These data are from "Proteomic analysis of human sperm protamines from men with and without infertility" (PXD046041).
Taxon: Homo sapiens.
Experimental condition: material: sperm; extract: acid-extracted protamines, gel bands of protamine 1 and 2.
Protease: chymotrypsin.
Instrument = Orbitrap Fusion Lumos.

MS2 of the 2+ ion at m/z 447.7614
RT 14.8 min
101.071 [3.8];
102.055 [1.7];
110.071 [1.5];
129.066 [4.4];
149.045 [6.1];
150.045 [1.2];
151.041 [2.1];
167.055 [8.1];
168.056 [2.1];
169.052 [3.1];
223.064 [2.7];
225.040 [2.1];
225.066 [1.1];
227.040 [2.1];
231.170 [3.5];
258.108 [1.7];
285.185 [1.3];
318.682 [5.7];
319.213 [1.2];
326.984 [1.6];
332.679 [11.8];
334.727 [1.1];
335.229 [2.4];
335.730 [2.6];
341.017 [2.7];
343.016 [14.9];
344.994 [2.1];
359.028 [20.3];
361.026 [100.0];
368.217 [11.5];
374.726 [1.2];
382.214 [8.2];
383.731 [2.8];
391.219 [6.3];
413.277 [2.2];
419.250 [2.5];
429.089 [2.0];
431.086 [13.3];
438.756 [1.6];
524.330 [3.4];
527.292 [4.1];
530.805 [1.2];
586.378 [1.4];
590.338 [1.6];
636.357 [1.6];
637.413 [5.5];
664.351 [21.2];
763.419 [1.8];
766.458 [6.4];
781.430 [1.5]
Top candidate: GAELRHVL
How sure: 50%
Other possibilities: GAEIRHVL (50%)
Annotated peaks, assuming the first: y2 (231.170); y4 (524.330); y5 (637.413); y5²⁺ (319.213); y6 (766.458); y6²⁺ (383.731); y7²⁺ (419.250); b2 (129.066); b3 (258.108); b5 (527.292); b6 (664.351); b6²⁺ (332.679); b7 (763.419); b7²⁺ (382.214); y6-H2O²⁺ (374.726); a2 (101.071); a6 (636.357); parent-H2O²⁺ (438.756); immonium E (102.055); immonium H (110.071)